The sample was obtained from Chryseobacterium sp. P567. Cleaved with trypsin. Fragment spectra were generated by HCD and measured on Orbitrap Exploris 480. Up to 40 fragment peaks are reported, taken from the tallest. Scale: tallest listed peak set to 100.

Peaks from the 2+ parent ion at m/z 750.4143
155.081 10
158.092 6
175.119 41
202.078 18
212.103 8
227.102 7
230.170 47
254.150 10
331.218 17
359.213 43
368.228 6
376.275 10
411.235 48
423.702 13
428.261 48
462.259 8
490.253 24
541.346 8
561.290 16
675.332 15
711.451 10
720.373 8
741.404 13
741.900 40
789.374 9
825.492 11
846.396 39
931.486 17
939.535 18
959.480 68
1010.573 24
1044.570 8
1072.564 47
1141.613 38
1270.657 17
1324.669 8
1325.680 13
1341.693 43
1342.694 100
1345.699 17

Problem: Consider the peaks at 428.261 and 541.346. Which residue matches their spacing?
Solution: The step is 113.085; leucine or isoleucine (L/I) has residue mass 113.084 and matches it.

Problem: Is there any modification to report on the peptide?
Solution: Yes; a TMT 6/10/11-plex tag on the N-terminus.

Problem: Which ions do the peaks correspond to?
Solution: b7 (959.48) | y4 (428.26) | y4-NH3 (411.24) | b8 (1072.56) | cleaved tag (230.17) | b1 (359.21) | y1 (175.12) | precursor-NH3(2+) (741.90) | b6 (846.40) | y11 (1141.61) | b2 (490.25) | y10 (1010.57) | y9 (939.54) | a1 (331.22) | a7 (931.49) | b3 (561.29) | b4 (675.33) | precursor-H2O(2+) (741.40) | y8 (825.49) | internal PGV (254.15) | internal PG (155.08) | y7 (711.45) | b5 (789.37) | a2 (462.26) | y5 (541.35) | a8 (1044.57) | y1-NH3 (158.09)

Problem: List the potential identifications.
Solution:
#1 [+229.1629]-EMANNGLIPGVR (high, 99%)

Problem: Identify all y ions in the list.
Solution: y1, y4, y5, y7, y8, y9, y10 and y11.

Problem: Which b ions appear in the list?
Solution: b1, b2, b3, b4, b5, b6, b7 and b8.

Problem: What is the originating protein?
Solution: Small ribosomal subunit protein uS14 (rpsN, A0A0N0IVA5, Chryseobacterium indologenes), residues 74 to 85.